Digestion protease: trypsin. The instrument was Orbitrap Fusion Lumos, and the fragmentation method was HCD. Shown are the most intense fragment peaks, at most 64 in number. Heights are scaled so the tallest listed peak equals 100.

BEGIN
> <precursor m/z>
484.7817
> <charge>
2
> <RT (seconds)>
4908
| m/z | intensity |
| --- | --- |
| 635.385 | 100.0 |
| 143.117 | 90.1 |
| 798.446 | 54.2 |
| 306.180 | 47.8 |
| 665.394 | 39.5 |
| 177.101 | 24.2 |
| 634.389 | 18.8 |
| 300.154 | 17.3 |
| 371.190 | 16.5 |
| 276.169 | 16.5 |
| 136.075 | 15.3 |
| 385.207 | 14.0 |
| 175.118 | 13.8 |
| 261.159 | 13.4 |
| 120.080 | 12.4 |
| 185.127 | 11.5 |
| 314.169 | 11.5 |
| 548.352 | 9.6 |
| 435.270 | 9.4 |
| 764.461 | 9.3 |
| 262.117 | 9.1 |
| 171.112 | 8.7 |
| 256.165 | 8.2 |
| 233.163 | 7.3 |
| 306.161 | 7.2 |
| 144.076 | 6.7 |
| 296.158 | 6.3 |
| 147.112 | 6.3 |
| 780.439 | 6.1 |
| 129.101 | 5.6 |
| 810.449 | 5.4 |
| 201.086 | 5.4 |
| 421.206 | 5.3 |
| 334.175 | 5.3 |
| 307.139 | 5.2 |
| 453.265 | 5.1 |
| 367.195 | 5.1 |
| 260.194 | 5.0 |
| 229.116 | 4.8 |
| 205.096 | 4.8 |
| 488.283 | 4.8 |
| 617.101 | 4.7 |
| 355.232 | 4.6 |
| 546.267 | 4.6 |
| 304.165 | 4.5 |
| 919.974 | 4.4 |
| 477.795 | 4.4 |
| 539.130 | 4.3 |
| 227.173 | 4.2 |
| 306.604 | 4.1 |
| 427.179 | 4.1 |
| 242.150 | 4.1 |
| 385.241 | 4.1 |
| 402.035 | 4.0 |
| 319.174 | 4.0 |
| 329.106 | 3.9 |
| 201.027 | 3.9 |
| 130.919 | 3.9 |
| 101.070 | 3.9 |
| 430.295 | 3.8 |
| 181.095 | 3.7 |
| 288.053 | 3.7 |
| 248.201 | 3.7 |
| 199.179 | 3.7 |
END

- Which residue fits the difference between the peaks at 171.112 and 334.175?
  Gap 163.063: tyrosine (Y), residue mass 163.063.

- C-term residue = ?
  Arginine (R)

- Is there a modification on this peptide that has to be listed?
  Yes. Modification(s): carbamidomethylation on the N-terminus.

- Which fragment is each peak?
  175.12: y1; 435.27: y3; 548.35: y4; 635.39: y5; 798.45: y6; 171.11: b1; 334.18: b2; 421.21: b3; 780.44: y6-H2O; 143.12: a1; 306.18: a2; 199.18: internal LL-CO; 227.17: internal LL; 233.16: internal LF-CO; 261.16: internal LF; 120.08: Imm-F; 136.08: Imm-Y

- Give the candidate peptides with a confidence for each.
  (cam)-LYSLLFR (85%); else another sequence or form (15%)

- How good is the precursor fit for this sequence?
  Theoretical m/z 484.7818; mass error -0.3 ppm.

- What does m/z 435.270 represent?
  m/z 435.270 corresponds to y3, i.e. the last 3 residues (LFR), charge 1+.

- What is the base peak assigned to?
  The signal at m/z 635.385 corresponds to y5, namely the last 5 residues (SLLFR), charge 1+.

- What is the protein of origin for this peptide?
  Cytochrome b-c1 complex subunit 9 (UQCR10, Q9UDW1), residues 10 to 16.